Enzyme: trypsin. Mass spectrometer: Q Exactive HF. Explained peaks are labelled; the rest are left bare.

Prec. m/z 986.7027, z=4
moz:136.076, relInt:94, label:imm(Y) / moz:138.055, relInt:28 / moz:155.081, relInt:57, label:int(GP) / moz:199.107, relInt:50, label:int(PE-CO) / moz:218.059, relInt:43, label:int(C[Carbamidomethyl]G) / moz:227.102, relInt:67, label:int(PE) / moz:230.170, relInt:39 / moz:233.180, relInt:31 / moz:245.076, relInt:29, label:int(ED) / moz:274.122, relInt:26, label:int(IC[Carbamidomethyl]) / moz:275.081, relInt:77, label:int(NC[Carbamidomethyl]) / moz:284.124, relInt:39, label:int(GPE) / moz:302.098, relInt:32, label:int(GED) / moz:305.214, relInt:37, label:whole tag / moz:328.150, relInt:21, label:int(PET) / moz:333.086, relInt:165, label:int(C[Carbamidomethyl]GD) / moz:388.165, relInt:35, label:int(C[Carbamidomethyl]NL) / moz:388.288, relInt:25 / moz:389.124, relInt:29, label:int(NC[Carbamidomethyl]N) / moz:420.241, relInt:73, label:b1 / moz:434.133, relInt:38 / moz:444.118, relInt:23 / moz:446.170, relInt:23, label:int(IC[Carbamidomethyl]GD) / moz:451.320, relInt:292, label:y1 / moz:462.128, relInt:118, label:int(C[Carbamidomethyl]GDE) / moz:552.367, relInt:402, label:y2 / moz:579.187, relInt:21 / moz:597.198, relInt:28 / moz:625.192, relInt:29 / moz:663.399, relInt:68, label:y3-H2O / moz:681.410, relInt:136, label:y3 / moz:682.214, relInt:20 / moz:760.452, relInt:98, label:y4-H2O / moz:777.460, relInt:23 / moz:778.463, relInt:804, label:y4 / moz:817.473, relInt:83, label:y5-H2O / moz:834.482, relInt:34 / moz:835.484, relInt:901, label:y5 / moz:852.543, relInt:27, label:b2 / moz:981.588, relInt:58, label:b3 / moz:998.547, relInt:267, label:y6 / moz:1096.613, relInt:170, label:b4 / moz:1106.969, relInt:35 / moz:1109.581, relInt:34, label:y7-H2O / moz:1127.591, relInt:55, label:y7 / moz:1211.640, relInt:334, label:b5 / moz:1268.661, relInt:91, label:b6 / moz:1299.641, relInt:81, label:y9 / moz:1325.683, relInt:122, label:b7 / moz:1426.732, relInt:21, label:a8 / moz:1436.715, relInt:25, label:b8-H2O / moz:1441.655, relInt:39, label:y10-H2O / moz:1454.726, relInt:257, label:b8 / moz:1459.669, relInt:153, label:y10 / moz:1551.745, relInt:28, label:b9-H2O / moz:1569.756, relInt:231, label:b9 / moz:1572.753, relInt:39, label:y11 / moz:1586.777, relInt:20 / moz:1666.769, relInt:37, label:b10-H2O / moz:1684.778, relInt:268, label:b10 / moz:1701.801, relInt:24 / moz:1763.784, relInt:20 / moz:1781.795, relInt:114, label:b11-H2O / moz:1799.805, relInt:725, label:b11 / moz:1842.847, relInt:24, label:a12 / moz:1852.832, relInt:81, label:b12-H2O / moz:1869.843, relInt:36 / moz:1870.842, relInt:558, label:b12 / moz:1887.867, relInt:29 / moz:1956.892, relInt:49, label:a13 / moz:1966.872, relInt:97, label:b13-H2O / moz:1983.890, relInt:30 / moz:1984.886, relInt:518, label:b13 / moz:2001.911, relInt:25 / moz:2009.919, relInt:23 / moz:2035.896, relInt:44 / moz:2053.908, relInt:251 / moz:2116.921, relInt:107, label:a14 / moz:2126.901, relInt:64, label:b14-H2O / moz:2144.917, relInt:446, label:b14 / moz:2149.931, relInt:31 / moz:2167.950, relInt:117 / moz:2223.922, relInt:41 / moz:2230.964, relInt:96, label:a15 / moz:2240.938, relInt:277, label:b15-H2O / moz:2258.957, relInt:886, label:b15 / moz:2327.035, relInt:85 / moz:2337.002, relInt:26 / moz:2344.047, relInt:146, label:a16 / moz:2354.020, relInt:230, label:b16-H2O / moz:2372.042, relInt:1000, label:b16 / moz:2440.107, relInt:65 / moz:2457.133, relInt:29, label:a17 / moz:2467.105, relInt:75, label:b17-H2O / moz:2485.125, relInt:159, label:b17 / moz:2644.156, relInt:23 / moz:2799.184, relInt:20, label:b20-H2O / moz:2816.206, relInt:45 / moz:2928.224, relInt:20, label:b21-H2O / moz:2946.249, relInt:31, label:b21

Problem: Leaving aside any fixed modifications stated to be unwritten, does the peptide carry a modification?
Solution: Yes - a TMTpro tag on the N-terminus, a TMTpro tag on K2, carbamidomethylation on C14, carbamidomethylation on C18 and a TMTpro tag on K27.

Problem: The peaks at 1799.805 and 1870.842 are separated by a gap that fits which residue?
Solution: The difference is 71.037, which corresponds to alanine (A), residue mass 71.037.

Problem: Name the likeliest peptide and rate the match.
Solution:
1) [TMTpro]-DK[TMTpro]EDDGGEDDDANC[Carbamidomethyl]NLIC[Carbamidomethyl]GDEYGPETK[TMTpro] (prob. 99%)

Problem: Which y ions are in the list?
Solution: y1, y2, y3, y4, y5, y6, y7, y9, y10 and y11.

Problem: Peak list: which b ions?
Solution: b1, b2, b3, b4, b5, b6, b7, b8, b9, b10, b11, b12, b13, b14, b15, b16, b17 and b21.

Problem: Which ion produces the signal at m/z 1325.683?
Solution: The peak at m/z 1325.683 is the ion b7, which here means the first 7 residues (DKEDDGG), charge 1+.